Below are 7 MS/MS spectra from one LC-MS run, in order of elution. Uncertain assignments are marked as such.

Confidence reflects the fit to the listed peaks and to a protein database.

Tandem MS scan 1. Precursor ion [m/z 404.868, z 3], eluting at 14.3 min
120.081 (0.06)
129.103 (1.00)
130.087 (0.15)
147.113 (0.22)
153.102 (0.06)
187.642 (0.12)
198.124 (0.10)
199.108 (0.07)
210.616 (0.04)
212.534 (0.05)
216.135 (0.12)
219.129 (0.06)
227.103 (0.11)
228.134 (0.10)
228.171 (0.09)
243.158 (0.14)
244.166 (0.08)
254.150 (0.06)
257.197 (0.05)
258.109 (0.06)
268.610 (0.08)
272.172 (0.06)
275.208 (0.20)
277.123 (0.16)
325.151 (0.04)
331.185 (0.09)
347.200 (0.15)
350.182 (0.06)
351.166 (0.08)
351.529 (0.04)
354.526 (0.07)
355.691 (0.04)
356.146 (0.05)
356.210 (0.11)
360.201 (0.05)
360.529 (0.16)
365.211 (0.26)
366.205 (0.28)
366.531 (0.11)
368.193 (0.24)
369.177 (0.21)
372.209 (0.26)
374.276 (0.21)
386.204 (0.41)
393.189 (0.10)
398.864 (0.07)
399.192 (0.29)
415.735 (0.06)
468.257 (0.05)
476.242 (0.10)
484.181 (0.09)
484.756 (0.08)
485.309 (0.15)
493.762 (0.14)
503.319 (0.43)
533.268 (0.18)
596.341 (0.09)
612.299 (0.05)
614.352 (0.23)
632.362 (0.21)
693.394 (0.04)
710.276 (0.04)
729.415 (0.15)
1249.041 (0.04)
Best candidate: KSS(+79.97)TPEEVKK (probable, 90%); or KSST(+79.97)PEEVKK (unlikely, 5%)
The fragments leave the site open.
Theoretical neutral mass: 1211.5799 Da | Precursor neutral mass: 1211.582 Da | Order not fixed by the main ion series: K1-S2
Peak labels under the best match: y_1 147.113, y_2 275.208, y_3 374.276, y_3 2+ 187.642, y_4 503.319, y_5 632.362, y_6 729.415, y_6 2+ 365.211, y_7 2+ 415.735, b_2 216.135, b_4 484.181, b_6 710.276, y_1-H2O 129.103, y_1-NH3 130.087, y_2-H2O 257.197, y_4-H2O 485.309, y_4-H2O 2+ 243.158, y_5-H2O 614.352, y_9-H3PO4 2+ 493.762, b_2-H2O 198.124, b_2-NH3 199.108, b_4-H3PO4 386.204, b_6-H3PO4 612.299, b_9-H3PO4 2+ 484.756, precursor-H3PO4 3+ 372.209, precursor-H2O 3+ 398.864, precursor-NH3 3+ 399.192, int PE 227.103, int VK 228.171, int PEE 356.146

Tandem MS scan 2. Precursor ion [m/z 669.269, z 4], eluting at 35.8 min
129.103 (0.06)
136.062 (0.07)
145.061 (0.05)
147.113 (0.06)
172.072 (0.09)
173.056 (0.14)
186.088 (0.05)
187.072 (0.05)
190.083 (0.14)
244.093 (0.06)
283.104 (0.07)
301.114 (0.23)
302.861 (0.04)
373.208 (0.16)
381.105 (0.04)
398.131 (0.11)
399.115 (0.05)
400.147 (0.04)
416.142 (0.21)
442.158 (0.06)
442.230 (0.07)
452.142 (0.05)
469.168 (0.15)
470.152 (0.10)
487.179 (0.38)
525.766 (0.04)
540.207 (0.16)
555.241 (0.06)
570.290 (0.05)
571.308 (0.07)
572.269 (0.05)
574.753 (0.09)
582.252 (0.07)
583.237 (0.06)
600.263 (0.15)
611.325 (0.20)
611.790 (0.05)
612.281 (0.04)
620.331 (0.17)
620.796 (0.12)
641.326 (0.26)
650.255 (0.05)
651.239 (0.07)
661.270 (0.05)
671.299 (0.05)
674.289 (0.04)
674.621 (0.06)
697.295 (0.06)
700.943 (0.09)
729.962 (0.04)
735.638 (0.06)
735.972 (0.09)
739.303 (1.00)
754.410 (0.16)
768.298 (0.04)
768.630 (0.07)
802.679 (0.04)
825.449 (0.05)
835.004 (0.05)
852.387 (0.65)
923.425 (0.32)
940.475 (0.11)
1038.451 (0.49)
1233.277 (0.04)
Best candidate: NGSLDS(+79.97)PGKQDTEEDEEEDEKDK (unlikely, 35%); or NGSLDSPGKQDT(+79.97)EEDEEEDEKDK (unlikely, 15%); or NGS(+79.97)LDSPGKQDTEEDEEEDEKDK (unlikely, 10%)
The fragments leave the site open.
Precursor neutral mass: 2673.047 Da
Peak labels under the best match: y_1 147.113, y_17 3+ 674.289, y_18 3+ 729.962, y_19 3+ 768.298, y_21 3+ 835.004, b_2 172.072, y_1-H2O 129.103, y_3-NH3 373.208, y_12-H2O 2+ 739.303, y_17 3+ isotope 674.621, y_19 3+ isotope 768.630

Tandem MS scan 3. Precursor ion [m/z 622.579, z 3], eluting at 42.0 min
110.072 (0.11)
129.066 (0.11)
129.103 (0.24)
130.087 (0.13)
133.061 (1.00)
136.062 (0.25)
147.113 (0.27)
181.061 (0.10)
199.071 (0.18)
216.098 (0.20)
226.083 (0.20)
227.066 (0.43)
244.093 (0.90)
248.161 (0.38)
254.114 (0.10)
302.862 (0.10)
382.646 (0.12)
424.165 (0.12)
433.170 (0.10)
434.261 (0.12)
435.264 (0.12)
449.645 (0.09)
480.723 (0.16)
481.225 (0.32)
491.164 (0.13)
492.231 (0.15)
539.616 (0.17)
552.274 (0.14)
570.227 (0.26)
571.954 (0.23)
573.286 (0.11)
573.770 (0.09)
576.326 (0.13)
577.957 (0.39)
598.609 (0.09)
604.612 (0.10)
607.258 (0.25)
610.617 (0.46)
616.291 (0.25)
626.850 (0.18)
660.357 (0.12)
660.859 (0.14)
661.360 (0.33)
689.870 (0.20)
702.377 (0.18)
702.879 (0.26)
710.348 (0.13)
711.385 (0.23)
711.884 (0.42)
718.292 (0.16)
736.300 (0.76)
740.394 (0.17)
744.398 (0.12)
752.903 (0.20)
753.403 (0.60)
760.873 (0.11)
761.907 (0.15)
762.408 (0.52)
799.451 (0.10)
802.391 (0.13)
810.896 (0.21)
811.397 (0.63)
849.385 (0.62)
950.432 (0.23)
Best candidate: ESSES(+79.97)TNTTIEDEDTK (unlikely, 30%); or ES(+79.97)SESTNTTIEDEDTK (unlikely, 25%); or ESS(+79.97)ESTNTTIEDEDTK (unlikely, 20%); or ESSEST(+79.97)NTTIEDEDTK (unlikely, 10%)
The fragments leave the site open.
Precursor neutral mass: 1864.715 Da
Peak labels under the best match: y_1 147.113, y_2 248.161, y_4 492.231, y_5 607.258, y_6 736.300, y_7 849.385, y_8 950.432, y_1-H2O 129.103, y_1-NH3 130.087, y_6-H2O 718.292, b_2-H2O 199.071

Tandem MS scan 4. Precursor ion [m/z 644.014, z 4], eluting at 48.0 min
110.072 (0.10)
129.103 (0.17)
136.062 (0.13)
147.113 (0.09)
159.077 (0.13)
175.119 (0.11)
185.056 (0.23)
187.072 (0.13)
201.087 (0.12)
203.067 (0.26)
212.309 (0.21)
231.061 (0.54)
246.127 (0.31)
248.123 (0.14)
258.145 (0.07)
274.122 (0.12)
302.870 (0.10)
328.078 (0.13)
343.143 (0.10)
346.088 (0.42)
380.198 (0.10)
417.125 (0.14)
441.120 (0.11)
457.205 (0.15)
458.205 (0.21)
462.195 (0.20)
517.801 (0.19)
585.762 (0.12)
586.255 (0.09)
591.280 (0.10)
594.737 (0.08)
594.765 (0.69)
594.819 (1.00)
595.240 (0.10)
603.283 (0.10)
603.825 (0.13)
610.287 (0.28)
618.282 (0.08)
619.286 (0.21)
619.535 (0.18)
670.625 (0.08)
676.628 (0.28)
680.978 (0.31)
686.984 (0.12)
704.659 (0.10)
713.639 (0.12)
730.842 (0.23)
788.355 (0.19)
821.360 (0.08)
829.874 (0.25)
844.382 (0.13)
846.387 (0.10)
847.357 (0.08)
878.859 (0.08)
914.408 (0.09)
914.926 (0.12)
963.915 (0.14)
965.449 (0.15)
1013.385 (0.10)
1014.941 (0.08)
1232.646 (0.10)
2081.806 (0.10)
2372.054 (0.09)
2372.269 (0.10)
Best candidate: DDDAETGLT(+79.97)DGEEKEEPKEEEK (probable, 90%)
Theoretical neutral mass: 2572.0225 Da | Precursor neutral mass: 2572.027 Da | Order not fixed by the main ion series: G7-L8, G11-E16, P17-E21
Peak labels: y_1 147.113, y_6 2+ 380.198, y_12 2+ 730.842, y_13 2+ 788.355, y_14 2+ 878.859, y_16 2+ 963.915, y_17 3+ 676.628, b_2 231.061, b_3 346.088, b_4 417.125, y_1-H2O 129.103, y_2-H2O 258.145, y_14-H3PO4 2+ 829.874, y_16-H3PO4 2+ 914.926, y_17-H3PO4 2+ 965.449, b_3-H2O 328.078, a_2 203.067

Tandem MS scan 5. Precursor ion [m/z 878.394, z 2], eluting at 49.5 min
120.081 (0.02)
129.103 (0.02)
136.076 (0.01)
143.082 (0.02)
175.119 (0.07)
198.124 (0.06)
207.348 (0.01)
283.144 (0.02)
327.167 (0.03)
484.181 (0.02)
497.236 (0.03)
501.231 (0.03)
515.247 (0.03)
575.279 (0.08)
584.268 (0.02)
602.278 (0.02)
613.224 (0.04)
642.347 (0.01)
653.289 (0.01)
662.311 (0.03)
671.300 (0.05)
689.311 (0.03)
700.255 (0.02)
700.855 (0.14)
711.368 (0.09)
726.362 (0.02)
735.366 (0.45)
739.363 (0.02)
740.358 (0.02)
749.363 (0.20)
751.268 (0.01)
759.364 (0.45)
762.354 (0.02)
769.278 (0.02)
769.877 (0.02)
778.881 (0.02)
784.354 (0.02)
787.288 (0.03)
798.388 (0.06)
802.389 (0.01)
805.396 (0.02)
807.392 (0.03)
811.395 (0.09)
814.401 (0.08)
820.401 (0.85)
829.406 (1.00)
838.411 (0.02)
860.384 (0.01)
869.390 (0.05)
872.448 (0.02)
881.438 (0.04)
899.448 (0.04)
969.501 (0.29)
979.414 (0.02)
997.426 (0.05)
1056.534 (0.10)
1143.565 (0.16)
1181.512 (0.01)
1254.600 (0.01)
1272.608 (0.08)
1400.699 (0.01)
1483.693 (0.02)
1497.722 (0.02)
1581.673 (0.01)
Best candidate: TSS(+79.97)KESSPIPSPTSDR (confident, 98%)
Theoretical neutral mass: 1754.7724 Da | Precursor neutral mass: 1754.773 Da | Order not fixed by the main ion series: T1-S2, P12-D15
Peak labels: y_1 175.119, y_5 575.279, y_6 662.311, y_7 759.364, y_8 872.448, y_9 969.501, y_10 1056.534, y_11 1143.565, y_12 1272.608, y_13 1400.699, y_13 2+ 700.855, y_14 2+ 784.354, b_4 484.181, b_5 613.224, b_6 700.255, b_7 787.288, b_9 997.426, b_11 1181.512, b_15 1581.673, y_12-H2O 1254.600, y_14-H3PO4 2+ 735.366, y_15-H3PO4 2+ 778.881, b_5-H3PO4 515.247, b_6-H3PO4 602.278, b_7-H3PO4 689.311, b_7-H2O 769.278, b_9-H3PO4 899.448, b_9-H2O 979.414, b_15-H3PO4 1483.693, precursor-H3PO4 2+ 829.406, precursor-H2O 2+ 869.390

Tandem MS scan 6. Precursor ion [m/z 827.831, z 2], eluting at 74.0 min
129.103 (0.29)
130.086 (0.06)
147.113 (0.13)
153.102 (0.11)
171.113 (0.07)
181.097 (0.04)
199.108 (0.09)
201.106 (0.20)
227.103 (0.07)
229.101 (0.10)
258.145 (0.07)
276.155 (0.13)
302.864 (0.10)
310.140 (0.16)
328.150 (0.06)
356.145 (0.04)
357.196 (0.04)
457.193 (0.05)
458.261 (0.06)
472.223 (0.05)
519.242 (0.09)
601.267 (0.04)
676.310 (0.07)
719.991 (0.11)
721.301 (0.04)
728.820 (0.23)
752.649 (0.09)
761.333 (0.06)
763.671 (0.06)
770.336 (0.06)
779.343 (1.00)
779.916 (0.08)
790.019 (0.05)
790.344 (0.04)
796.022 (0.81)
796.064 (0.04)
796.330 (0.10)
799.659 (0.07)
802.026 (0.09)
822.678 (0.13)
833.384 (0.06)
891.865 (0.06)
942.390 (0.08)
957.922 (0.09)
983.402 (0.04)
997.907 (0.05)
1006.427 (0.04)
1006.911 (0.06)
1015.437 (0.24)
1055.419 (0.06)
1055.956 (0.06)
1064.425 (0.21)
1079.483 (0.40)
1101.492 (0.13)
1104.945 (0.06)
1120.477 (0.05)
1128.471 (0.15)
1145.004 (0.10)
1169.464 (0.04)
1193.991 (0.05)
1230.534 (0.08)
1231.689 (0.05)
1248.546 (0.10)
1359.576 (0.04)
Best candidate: TPEEGGYSYDIS(+79.97)EK (likely, 75%); or TPEEGGYS(+79.97)YDISEK (unlikely, 10%)
The fragments leave the site open.
Precursor neutral mass: 1653.647 Da
Peak labels under the best match: y_1 147.113, y_2 276.155, b_2 199.108, b_3 328.150, b_4 457.193, y_1-H2O 129.103, y_1-NH3 130.086, y_2-H2O 258.145, y_4-H3PO4 458.261, b_2-H2O 181.097, b_3-H2O 310.140, a_2 171.113

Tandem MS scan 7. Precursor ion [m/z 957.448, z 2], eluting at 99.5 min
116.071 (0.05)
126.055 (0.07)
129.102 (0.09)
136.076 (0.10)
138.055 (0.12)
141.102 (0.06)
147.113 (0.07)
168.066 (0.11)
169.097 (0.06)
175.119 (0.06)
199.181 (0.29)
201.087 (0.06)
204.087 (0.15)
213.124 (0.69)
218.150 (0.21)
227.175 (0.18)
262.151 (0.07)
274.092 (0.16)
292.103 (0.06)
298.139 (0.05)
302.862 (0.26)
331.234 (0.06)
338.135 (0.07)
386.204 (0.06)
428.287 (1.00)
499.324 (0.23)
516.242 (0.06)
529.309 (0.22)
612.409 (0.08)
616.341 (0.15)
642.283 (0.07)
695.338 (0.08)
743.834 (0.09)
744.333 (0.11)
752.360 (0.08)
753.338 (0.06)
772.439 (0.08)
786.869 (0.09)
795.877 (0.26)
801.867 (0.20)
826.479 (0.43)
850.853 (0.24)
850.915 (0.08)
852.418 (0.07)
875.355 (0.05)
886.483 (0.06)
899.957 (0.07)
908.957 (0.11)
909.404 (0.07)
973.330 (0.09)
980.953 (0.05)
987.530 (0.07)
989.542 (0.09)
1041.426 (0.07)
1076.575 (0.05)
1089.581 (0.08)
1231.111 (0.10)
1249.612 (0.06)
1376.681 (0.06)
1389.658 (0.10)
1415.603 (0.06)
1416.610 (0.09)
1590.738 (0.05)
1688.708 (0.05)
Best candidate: IISNAS(+79.97)C(+57.02)TTNC(+57.02)LAPLAK (likely, 75%); or IISNASC(+57.02)T(+79.97)TNC(+57.02)LAPLAK (unlikely, 20%)
The fragments leave the site open.
Precursor neutral mass: 1912.881 Da
Peak labels under the best match: y_1 147.113, y_2 218.150, y_3 331.234, y_4 428.287, y_5 499.324, y_6 612.409, y_7 772.439, y_8 886.483, y_9 987.530, y_12 1415.603, b_2 227.175, y_1-H2O 129.102, a_2 199.181, int ISNA 386.204, y_12 isotope 1416.610

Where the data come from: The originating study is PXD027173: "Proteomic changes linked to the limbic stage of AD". The sample was obtained from Homo sapiens. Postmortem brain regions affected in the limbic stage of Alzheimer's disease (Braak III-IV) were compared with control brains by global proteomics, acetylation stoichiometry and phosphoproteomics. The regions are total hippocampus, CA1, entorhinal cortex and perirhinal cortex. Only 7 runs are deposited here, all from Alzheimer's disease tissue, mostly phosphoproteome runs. Cryostat sections lysed in SDS/DTT, alkylated, ethanol precipitated; lysines chemically acetylated with NAS-d3 for global/acetylome, or Fe(III)-IMAC phosphopeptide enrichment; tryptic digestion; nanoLC C18 on Q Exactive HF-X, top20 or top15 DDA. Conditions of this sample: material: brain tissue, entorhinal cortex; clinical group: Alzheimer's disease (Braak stage III-IV); extract: Fe(III)-IMAC phosphopeptide enrichment. Digestion enzyme: trypsin. These are HCD spectra.